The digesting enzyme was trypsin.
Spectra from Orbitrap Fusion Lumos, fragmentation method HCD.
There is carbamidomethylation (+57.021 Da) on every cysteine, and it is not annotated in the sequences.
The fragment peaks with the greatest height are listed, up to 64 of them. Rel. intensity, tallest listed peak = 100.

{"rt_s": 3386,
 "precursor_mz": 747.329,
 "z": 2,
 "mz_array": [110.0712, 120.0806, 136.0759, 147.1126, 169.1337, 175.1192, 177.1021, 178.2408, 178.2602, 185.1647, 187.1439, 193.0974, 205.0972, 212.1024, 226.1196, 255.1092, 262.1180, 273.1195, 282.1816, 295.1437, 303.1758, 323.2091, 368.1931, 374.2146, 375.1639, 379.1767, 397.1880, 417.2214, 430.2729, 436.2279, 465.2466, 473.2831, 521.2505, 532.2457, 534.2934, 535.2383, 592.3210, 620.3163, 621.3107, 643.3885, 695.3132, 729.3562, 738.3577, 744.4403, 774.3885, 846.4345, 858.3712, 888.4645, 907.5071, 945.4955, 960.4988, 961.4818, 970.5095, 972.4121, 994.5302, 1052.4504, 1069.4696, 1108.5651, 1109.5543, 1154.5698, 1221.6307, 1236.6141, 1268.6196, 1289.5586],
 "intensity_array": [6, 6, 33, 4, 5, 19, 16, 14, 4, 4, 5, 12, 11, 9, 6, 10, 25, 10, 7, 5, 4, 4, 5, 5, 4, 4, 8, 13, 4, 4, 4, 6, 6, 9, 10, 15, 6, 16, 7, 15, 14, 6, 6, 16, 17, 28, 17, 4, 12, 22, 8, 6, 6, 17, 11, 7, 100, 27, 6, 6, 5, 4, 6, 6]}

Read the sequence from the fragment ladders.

Precursor: m/z 747.329; charge: 2+; neutral mass: 1492.643 Da.

y-ion series, C-terminus onward, starting at 19.018 (water plus a proton):
y1 175.1192: +156.1014 = R
y2 303.1758: +128.0566 = Q
y3 417.2214: +114.0456 = N
y4 532.2457: +115.0243 = D
y5 695.3132: +163.0675 = Y
y6 858.3712: +163.0580 = Y
y7 972.4121: +114.0409 = N
y8 1069.4696: +97.0575 = P
y10 1289.5586: +220.0890 = tentatively G + Y, order unknown
MH+ minus the last y ion: 204.09 = tentatively F + G, order unknown

With a proton (1.007) as the starting point, the b ladder from the N-terminus reads:
b2 205.0972: +204.0899 = tentatively F + G, order unknown
b3 262.1180: +57.0208 = G

Given the precursor mass, the b ion at 262.1180 and the y ion at 1069.4696 break bonds that are 163.07 apart: Y

Putting the steps together: (204.0899 Da)GYPNYYDNQR. This is not a full sequence.

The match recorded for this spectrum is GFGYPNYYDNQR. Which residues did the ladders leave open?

- GF: calculated 204.090, observed 204.0899
Its calculated mass is 1492.637 Da, and the precursor gives 1492.643.

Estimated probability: 0.99
Fragment ions: {"120.0806": "immonium F", "136.0759": "immonium Y", "175.1192": "y1", "177.1021": "a2", "205.0972": "b2", "212.1024": "int. PN", "262.1180": "b3", "303.1758": "y2", "375.1639": "int. YPN", "417.2214": "y3", "532.2457": "y4", "535.2383": "y8++", "695.3132": "y5", "858.3712": "y6", "972.4121": "y7", "1052.4504": "y8-NH3", "1069.4696": "y8", "1289.5586": "y10"}
Probable second peptide in the scan: GTHPQVPGPVNCSYTGLVAGAR (3+, m/z 746.71): y4 374.2146, y5 473.2831, b5 521.2505, b6 620.3163, y7 643.3885, y8 744.4403, b8 774.3885, b10 970.5095, y10 994.5302, y11 1154.5698